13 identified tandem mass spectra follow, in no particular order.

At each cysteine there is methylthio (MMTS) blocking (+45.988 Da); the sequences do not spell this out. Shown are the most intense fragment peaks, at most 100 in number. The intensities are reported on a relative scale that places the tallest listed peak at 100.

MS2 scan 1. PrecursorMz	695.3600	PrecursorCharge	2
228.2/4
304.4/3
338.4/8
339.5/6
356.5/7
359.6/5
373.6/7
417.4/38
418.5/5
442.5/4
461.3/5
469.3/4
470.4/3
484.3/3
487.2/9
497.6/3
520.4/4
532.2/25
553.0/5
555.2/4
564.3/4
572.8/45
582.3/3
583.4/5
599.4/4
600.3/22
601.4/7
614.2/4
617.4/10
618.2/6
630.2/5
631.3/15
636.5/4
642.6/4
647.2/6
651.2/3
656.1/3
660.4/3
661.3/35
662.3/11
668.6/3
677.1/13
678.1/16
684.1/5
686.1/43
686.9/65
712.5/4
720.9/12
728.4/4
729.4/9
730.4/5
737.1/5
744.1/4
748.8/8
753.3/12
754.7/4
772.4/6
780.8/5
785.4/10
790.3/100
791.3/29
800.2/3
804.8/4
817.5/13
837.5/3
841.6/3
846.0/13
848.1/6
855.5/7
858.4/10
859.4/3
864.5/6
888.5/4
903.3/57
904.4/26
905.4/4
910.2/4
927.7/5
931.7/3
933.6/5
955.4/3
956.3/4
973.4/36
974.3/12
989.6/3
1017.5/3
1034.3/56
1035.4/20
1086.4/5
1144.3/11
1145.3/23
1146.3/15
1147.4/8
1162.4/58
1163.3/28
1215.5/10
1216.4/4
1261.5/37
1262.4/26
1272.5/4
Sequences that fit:
#1 KVQMIEEDLER (90%)
PTMs: none
Error: +6.1 ppm
Backbone bonds with an ion: 10 of 10
Peak assignments:
y4	532.2
y5	661.3
y6	790.3
y7	903.3
y8	1034.3
y9	1162.4
y10	1261.5
y10++	631.3
b2	228.2
b4	487.2
b5	600.3
b6	729.4
b7	858.4
b8	973.4
b9	1086.4
b10	1215.5
y8-NH3	1017.5
y9-NH3	1145.3
y9-H2O++	572.8
b5-H2O	582.3
b8-H2O	955.4
b8-NH3	956.3
precursor-H2O++	686.1
b5 isotope	601.4
y5 isotope	662.3
b6 isotope	730.4
y6 isotope	791.3
b7 isotope	859.4
y7 isotope	904.4
b8 isotope	974.3
y8 isotope	1035.4
y9-NH3 isotope	1146.3
y9 isotope	1163.3
b10 isotope	1216.4
y10 isotope	1262.4

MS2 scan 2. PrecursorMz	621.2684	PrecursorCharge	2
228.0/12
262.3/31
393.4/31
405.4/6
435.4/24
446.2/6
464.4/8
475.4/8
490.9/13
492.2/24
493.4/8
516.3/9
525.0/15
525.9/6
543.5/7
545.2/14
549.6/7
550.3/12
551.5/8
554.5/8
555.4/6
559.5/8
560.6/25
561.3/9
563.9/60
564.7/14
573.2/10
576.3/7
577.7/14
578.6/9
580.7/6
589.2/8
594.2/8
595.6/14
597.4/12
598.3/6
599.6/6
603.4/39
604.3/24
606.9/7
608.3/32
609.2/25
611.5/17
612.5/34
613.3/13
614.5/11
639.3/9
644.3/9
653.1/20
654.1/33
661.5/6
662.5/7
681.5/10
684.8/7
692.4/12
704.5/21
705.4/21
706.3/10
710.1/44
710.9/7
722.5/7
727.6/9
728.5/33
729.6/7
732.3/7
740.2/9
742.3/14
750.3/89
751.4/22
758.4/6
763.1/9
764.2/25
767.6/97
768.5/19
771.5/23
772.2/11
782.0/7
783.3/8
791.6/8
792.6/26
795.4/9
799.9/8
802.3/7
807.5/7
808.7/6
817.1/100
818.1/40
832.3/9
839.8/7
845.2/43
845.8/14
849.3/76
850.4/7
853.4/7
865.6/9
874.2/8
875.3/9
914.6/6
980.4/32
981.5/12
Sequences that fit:
#1 FNMVEADMER (90%)
PTMs: none
Error: +0.5 ppm
Backbone bonds with an ion: 5 of 9
Protein's organism: Bemisia tabaci
Peak assignments:
y3	435.4
y4	550.3
y6	750.3
y7	849.3
y8	980.4
y8++	490.9
b2	262.3
b3	393.4
b4	492.2
b6	692.4
b7	807.5
y6-H2O	732.3
b4-NH3	475.4
precursor-H2O++	612.5
b4 isotope	493.4
y6 isotope	751.4
y7 isotope	850.4
y8 isotope	981.5

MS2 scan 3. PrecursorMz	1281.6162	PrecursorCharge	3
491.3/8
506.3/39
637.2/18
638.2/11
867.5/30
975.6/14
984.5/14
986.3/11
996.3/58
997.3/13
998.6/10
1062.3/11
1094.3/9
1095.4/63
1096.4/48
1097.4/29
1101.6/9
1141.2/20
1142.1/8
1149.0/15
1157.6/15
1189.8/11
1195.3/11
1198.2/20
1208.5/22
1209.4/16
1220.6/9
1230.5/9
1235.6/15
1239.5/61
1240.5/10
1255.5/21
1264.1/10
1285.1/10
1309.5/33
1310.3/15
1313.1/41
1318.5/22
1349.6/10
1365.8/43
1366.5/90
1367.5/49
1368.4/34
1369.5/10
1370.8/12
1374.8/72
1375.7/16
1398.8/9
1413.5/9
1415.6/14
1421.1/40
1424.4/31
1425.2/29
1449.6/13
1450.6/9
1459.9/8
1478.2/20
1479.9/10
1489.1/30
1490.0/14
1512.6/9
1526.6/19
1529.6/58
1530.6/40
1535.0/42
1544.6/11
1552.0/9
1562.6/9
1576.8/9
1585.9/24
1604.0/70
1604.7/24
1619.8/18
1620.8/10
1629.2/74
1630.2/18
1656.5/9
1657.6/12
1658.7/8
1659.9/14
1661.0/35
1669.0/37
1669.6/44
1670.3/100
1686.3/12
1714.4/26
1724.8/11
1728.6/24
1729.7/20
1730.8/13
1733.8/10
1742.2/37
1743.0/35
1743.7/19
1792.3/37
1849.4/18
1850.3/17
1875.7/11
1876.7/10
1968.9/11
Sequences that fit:
#1 IFVGGLSTDLTDDDIKNYFAQYGTIVETEMPFDK (99%)
PTMs: none
Error: -0.4 ppm
Backbone bonds with an ion: 20 of 33
Protein's organism: Bemisia tabaci
Peak assignments:
y4	506.3
y5	637.2
y8	996.3
y9	1095.4
y10	1208.5
y11	1309.5
y12	1366.5
y13	1529.6
y14	1657.6
y15	1728.6
y16	1875.7
y19++	1141.2
y21++	1255.5
y24++	1421.1
y26++	1535.0
y28++	1629.2
y31++	1742.2
y32++	1792.3
b14	1449.6
b15	1562.6
b18++	984.5
b21++	1157.6
b22++	1239.5
b24++	1318.5
b25++	1374.8
b26++	1424.4
b27++	1489.1
b29++	1604.0
b30++	1669.6
y28-H2O++	1619.8
b15-H2O	1544.6
b25-H2O++	1365.8
y8 isotope	997.3
y9 isotope	1096.4
y10 isotope	1209.4
y11 isotope	1310.3
y12 isotope	1367.5
b14 isotope	1450.6
y13 isotope	1530.6
y14 isotope	1658.7
y15 isotope	1729.7
y16 isotope	1876.7

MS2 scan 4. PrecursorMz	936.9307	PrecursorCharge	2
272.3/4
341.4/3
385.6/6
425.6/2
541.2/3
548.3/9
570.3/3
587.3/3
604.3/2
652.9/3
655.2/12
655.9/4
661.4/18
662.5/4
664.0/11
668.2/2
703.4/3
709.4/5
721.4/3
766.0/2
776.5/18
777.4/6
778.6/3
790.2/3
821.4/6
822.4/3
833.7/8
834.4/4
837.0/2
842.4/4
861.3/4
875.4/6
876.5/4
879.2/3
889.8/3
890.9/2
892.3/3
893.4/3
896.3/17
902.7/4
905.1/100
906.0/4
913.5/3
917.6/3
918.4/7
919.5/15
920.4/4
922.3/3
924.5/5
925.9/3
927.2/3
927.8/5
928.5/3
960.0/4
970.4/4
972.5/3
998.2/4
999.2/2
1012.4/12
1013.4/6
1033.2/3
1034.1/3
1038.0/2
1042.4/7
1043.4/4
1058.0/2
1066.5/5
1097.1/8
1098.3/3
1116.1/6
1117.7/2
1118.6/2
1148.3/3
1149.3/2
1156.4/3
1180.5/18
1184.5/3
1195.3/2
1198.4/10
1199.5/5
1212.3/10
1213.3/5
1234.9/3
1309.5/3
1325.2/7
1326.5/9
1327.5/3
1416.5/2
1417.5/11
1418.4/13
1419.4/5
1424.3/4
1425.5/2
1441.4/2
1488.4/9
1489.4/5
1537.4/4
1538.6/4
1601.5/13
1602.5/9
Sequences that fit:
#1 [Acetyl]-M[Oxidation]QNDQGEHVDLYIPR (99%)
PTMs: acetylation on the N-terminus and oxidation on M1
Error: -0.2 ppm
Backbone bonds with an ion: 10 of 14
Protein's organism: Bemisia tabaci
Peak assignments:
y4	548.3
y5	661.4
y6	776.5
y7	875.4
y8	1012.4
y10	1198.4
y11	1326.5
y11++	664.0
y12	1441.4
b7	861.3
b8	998.2
b9	1097.1
b10	1212.3
b11	1325.2
b12	1488.4
b13	1601.5
y10-H2O	1180.5
y11-NH3	1309.5
y13-NH3	1538.6
b10-NH3	1195.3
y5 isotope	662.5
y6 isotope	777.4
y7 isotope	876.5
b8 isotope	999.2
y8 isotope	1013.4
b9 isotope	1098.3
y10 isotope	1199.5
b10 isotope	1213.3
y11 isotope	1327.5
b12 isotope	1489.4
b13 isotope	1602.5

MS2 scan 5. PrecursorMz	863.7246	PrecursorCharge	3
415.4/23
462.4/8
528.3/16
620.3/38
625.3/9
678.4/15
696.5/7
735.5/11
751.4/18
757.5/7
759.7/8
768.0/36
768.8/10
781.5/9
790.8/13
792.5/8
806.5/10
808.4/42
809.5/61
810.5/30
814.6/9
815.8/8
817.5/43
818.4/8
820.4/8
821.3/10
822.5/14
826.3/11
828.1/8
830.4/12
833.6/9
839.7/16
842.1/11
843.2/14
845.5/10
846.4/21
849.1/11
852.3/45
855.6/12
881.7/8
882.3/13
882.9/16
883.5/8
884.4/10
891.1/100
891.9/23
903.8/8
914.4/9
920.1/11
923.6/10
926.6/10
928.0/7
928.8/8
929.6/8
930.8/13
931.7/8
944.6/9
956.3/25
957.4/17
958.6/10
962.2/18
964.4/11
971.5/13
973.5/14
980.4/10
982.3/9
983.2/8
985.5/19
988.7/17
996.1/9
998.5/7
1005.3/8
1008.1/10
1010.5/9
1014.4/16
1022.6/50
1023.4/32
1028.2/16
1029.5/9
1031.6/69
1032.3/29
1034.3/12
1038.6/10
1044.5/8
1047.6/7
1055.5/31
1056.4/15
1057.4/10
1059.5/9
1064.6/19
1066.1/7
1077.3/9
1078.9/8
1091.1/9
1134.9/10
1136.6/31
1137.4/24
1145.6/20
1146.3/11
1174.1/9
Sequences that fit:
#1 LWDIPAIFVCENNGYGMGTSAER (99%)
PTMs: only the fixed ones
Error: +0.8 ppm
Backbone bonds with an ion: 12 of 22
Protein's organism: Bemisia tabaci
Peak assignments:
y4	462.4
y6	620.3
y7	751.4
y8	808.4
y9	971.5
y14++	768.0
y15++	817.5
y16++	891.1
y19++	1031.6
y21++	1145.6
b4	528.3
b5	625.3
b6	696.5
b7	809.5
b9	1055.5
b16++	920.1
b17++	985.5
b19++	1064.6
b6-H2O	678.4
b13++ or a7	781.5
b7 isotope	810.5
b9 isotope	1056.4

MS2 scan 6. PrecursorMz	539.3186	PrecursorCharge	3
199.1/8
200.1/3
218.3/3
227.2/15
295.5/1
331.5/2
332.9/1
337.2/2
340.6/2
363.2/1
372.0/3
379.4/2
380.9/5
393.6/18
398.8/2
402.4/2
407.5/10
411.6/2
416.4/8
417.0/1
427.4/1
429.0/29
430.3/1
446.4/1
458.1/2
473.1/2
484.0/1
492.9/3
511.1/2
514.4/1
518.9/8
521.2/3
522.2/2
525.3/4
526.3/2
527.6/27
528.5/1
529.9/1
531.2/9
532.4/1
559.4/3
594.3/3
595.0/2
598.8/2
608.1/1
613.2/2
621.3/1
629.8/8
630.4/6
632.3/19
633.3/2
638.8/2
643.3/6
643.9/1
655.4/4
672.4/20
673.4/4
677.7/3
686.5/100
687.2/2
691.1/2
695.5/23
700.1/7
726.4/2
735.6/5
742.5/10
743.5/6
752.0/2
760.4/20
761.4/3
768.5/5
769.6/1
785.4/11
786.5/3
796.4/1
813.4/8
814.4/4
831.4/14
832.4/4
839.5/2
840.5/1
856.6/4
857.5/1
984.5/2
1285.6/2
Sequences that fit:
#1 ILLANFLAQTEALAK (99%)
PTMs: none
Error: -0.3 ppm
Backbone bonds with an ion: 11 of 14
Peak assignments:
y5	531.2
y6	632.3
y7	760.4
y7++	380.9
y8	831.4
y8++	416.4
y12++	638.8
y13++	695.5
b2	227.2
b5	525.3
b6	672.4
b7	785.4
b7++	393.6
b8	856.6
b8++	429.0
b9	984.5
b9++	492.9
b12++	643.3
b13++	700.1
b14++	735.6
y8-H2O	813.4
y11-H2O++	594.3
y12-H2O++	629.8
y13-H2O++	686.5
b6-NH3	655.4
b7-NH3	768.5
b8-NH3	839.5
a2	199.1
y8-H2O++ or y8-NH3++	407.5
b5 isotope	526.3
y5 isotope	532.4
y6 isotope	633.3
b6 isotope	673.4
y7 isotope	761.4
b7-NH3 isotope	769.6
b7 isotope	786.5
y8 isotope	832.4
b8-NH3 isotope	840.5
b8 isotope	857.5

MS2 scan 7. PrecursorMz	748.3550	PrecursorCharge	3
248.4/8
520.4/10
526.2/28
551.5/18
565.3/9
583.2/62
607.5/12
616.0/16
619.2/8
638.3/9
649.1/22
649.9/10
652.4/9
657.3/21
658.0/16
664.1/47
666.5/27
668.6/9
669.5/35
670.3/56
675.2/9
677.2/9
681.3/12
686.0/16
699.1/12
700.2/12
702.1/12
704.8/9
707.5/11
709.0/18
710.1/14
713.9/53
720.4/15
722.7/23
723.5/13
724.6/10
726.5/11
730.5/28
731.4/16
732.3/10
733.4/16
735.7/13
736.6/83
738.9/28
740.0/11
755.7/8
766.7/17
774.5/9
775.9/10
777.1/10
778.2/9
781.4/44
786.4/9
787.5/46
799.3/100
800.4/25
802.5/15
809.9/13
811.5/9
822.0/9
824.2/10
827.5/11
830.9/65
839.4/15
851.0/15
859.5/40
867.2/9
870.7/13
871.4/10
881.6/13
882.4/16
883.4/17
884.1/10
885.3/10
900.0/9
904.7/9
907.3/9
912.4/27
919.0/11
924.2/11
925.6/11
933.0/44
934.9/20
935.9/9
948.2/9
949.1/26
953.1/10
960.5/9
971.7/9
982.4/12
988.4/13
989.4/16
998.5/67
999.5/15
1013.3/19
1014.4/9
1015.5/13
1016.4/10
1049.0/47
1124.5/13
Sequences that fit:
#1 FAHALEAVCIETIESGFMTK (99%)
PTMs: only the fixed ones
Error: -1.8 ppm
Backbone bonds with an ion: 11 of 19
Protein's organism: Bemisia tabaci
Peak assignments:
y4	526.2
y5	583.2
y6	670.3
y7	799.3
y8	912.4
b8	839.4
b9	988.4
b10++	551.5
b11++	616.0
b12++	666.5
b14++	787.5
b15++	830.9
b16++	859.5
b17++	933.0
b18++	998.5
y7-H2O	781.4
b13-H2O++	713.9
b19++ or y19++	1049.0
y7 isotope	800.4

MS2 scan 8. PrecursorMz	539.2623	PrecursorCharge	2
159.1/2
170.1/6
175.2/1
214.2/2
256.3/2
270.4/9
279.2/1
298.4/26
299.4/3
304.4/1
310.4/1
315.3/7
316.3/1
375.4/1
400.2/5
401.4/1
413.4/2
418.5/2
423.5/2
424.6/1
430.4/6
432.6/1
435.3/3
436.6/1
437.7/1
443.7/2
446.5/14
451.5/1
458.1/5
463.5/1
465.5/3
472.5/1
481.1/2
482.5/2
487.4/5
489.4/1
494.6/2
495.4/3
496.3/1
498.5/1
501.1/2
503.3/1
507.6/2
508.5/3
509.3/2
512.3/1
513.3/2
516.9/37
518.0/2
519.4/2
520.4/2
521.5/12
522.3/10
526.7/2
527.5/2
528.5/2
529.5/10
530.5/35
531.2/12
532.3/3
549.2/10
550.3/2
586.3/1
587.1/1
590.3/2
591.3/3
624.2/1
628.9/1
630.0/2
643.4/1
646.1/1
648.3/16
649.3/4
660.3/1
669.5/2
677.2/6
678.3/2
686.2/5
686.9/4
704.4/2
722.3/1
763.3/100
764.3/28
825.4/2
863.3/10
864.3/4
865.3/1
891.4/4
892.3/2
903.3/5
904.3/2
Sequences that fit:
#1 WKDVNMER (99%)
PTMs: none
Error: +2.5 ppm
Backbone bonds with an ion: 6 of 7
Protein's organism: Bemisia tabaci
Peak assignments:
y3	435.3
y4	549.2
y5	648.3
y6	763.3
y7	891.4
y7++	446.5
b2	315.3
b7	903.3
b2-NH3	298.4
b3-NH3	413.4
precursor-H2O++	530.5
y4 isotope	550.3
y5 isotope	649.3
y6 isotope	764.3
y7 isotope	892.3
b7 isotope	904.3

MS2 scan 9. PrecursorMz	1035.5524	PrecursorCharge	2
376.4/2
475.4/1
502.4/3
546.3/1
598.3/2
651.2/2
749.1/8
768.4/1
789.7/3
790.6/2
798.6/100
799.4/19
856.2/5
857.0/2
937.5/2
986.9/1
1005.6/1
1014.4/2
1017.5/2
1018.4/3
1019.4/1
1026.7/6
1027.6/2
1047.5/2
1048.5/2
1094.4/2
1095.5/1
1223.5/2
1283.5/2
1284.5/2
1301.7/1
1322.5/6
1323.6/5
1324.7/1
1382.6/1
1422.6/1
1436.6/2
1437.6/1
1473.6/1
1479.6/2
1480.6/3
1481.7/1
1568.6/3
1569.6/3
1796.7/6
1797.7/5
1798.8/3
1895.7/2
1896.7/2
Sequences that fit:
#1 VPYDVPVPRPYVGEVEVR (99%)
PTMs: none
Error: -2.1 ppm
Backbone bonds with an ion: 6 of 17
Protein's organism: Bemisia tabaci
Peak assignments:
y4	502.4
y9	1047.5
y13++	749.1
y14++	798.6
y15++	856.2
b14	1568.6
b16	1796.7
y13-NH3	1479.6
precursor-H2O++	1026.7
y9 isotope	1048.5
y13-NH3 isotope	1480.6
b14 isotope	1569.6
b16 isotope	1797.7

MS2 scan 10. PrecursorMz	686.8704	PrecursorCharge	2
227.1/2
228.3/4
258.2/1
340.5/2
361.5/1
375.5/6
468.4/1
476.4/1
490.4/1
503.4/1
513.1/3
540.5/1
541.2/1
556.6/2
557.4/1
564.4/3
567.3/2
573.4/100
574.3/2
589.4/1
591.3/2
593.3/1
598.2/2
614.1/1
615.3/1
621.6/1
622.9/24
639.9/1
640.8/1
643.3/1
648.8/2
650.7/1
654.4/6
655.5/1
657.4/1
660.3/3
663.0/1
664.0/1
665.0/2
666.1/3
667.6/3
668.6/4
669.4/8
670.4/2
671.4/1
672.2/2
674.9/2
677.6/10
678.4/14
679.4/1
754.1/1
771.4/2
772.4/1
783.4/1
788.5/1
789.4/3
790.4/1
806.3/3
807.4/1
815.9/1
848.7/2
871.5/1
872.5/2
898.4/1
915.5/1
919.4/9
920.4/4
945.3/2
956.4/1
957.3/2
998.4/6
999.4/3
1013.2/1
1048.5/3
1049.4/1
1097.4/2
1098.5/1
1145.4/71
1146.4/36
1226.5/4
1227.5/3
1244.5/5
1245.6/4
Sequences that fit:
#1 KVPELQSTDVEK (99%)
PTMs: none
Error: +1.2 ppm
Backbone bonds with an ion: 7 of 11
Protein's organism: Bemisia tabaci
Peak assignments:
y7	806.3
y8	919.4
y9	1048.5
y10	1145.4
y10++	573.4
y11	1244.5
y11++	622.9
b2	228.3
b9	998.4
b10	1097.4
y6-H2O	660.3
y7-NH3	789.4
precursor-H2O++	677.6
y7-NH3 isotope	790.4
y7 isotope	807.4
y8 isotope	920.4
b9 isotope	999.4
y9 isotope	1049.4
b10 isotope	1098.5
y10 isotope	1146.4
y11 isotope	1245.6

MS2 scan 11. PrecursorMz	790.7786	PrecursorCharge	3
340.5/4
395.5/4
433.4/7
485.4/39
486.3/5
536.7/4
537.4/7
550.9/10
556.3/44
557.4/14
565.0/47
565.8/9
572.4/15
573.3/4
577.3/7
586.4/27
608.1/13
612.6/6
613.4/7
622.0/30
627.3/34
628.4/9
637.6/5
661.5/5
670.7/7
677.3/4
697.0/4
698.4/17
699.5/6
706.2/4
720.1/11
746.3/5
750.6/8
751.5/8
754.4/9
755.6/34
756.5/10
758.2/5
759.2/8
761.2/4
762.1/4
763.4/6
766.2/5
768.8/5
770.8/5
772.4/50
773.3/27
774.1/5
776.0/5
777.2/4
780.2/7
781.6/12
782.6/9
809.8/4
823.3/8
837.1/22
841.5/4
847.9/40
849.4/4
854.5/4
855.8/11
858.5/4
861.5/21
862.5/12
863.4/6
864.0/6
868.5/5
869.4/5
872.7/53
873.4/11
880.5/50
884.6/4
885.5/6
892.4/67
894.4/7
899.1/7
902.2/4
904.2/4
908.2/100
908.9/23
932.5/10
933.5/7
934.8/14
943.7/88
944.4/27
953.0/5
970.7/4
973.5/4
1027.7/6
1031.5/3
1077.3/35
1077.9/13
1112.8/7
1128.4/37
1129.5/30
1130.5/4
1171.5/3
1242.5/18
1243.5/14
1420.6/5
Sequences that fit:
#1 VAVHDIPTPVAAAPVAYAAAPAVAK (99%)
PTMs: none
Error: +1.4 ppm
Backbone bonds with an ion: 13 of 24
Protein's organism: Bemisia tabaci
Peak assignments:
y5	485.4
y6	556.3
y7	627.3
y8	698.4
y9	861.5
y10	932.5
y11	1031.5
y12	1128.4
y12++	565.0
y19++	868.5
b11++	550.9
b12	1171.5
b12++	586.4
b13	1242.5
b13++	622.0
b15++	720.1
b16++	755.6
b17++	837.1
b18++	872.7
b19++	908.2
b20++	943.7
b22++	1027.7
b23++	1077.3
y5 isotope	486.3
y6 isotope	557.4
y7 isotope	628.4
y8 isotope	699.5
y9 isotope	862.5
y10 isotope	933.5
y12 isotope	1129.5
b13 isotope	1243.5

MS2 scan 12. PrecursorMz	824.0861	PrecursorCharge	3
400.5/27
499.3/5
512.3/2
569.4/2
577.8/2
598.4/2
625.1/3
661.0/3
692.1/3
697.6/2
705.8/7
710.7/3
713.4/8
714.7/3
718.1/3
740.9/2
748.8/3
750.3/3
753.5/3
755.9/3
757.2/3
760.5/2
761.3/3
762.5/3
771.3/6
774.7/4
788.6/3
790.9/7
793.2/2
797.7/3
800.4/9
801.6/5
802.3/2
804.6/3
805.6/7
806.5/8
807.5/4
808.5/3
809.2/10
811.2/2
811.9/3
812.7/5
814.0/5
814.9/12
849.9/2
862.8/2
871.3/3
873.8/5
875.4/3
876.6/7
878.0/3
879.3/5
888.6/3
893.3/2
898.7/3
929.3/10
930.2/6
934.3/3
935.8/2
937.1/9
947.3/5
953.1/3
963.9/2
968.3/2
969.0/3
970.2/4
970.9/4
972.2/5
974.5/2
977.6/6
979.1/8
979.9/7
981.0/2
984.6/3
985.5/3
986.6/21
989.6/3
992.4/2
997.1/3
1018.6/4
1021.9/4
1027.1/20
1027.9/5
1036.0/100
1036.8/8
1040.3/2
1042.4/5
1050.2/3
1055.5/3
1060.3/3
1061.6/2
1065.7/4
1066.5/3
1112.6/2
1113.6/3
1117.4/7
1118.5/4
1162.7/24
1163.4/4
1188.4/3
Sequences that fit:
#1 ALHGESNVQEISYIESDVVPGVK (99%)
PTMs: none
Error: -0.9 ppm
Backbone bonds with an ion: 7 of 22
Protein's organism: Bemisia tabaci
Peak assignments:
y5	499.3
y6	598.4
y7	713.4
y8	800.4
y9	929.3
b17++	937.1
b18++	986.6
b19++	1036.0
b22++	1162.7
b19-H2O++	1027.1
y4 or y8++	400.5
y9 isotope	930.2

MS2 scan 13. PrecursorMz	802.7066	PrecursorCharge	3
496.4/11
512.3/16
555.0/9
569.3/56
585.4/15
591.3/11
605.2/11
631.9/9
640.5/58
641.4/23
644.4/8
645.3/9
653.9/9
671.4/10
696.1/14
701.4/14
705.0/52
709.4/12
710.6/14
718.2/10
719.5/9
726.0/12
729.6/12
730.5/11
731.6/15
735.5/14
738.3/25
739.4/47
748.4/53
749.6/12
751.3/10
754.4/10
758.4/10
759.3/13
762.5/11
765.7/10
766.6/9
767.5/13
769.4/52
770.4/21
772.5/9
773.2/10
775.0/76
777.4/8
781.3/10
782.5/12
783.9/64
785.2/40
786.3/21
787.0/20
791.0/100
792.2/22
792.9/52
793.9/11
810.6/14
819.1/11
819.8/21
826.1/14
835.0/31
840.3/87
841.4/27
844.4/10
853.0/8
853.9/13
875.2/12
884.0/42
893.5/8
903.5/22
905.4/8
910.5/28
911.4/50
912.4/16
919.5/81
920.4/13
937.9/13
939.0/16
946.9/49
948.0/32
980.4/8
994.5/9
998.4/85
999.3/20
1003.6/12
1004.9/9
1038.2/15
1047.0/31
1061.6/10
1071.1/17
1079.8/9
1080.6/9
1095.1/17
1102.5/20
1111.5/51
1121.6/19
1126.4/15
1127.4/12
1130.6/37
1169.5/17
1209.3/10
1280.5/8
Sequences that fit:
#1 AIESLSHPPCQAQSAAEAGTYTK (99%)
PTMs: only the fixed ones
Error: -0.5 ppm
Backbone bonds with an ion: 16 of 22
Peak assignments:
y4	512.3
y5	569.3
y7	769.4
y8	840.3
y9	911.4
y10	998.4
y11	1126.4
y16++	835.0
y17++	903.5
y18++	946.9
y19++	1003.6
y20++	1047.0
y21++	1111.5
b7	738.3
b11++	605.2
b12	1280.5
b13++	705.0
b14++	748.4
b15++	783.9
b17++	884.0
b18++	919.5
b22++	1130.6
y7-H2O	751.3
y9-H2O	893.5
y10-H2O	980.4
b14-H2O++	739.4
b15-H2O++	775.0
y7 isotope	770.4
y8 isotope	841.4
y9 isotope	912.4
y10 isotope	999.3
y11 isotope	1127.4

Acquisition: Biological source: Bemisia tabaci. Recorded for this sample: material: whole adult insects; medium: cotton seedlings. The protease used was trypsin. Spectrometer: LTQ Orbitrap Velos. MS2 resolution: low (0.5 m/z tolerance).